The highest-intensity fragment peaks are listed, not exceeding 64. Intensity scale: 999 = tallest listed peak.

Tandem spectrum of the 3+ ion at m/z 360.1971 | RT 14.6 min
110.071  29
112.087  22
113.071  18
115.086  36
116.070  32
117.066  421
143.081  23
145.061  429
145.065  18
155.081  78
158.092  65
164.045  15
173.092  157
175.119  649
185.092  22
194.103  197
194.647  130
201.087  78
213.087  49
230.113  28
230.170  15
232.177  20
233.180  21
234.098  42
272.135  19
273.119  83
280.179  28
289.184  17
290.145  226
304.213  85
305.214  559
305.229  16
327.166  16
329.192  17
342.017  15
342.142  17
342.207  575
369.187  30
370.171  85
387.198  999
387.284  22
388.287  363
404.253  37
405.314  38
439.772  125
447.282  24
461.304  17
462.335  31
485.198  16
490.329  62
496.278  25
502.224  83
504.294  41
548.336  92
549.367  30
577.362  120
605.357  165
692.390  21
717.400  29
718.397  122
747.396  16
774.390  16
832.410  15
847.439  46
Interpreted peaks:
175.119 y1 +R
290.145 y2 +D
387.198 y3 +P
194.103 y3^2
502.224 y4 +D
496.278 y6^2 +GK[TMTpro]
145.061 b2 +SG
577.362 b3 +K[TMTpro]
289.184 b3^2
692.390 b4 +D
158.092 y1-NH3
272.135 y2-H2O
273.119 y2-NH3
369.187 y3-H2O
370.171 y3-NH3
485.198 y4-NH3
280.179 b3-H2O^2
117.066 a2
549.367 a3
185.092 internal-DP-CO
213.087 internal-DP
462.335 internal-GK[TMTpro]-CO
490.329 internal-GK[TMTpro]
548.336 internal-K[TMTpro]D
605.357 internal-GK[TMTpro]D
112.087 immonium R-NH3
305.214 intact tag
Suggested sequence: SGK[TMTpro]DPDR (confident, 99%)
Modifications: a TMTpro tag on K3 | Calculated mass: 1077.5739 Da | Error: -4.1 ppm | Matched intensity: 65% | Backbone bonds with an ion: 6 of 6 | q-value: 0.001 | Protein: Serum amyloid A-4 protein (SAA4, P35542) | Neutral mass: 1077.569 Da

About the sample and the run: The sample was obtained from Homo sapiens. The digest was prepared with trypsin. Instrument used: Orbitrap Exploris 480. Fragmentation used: HCD.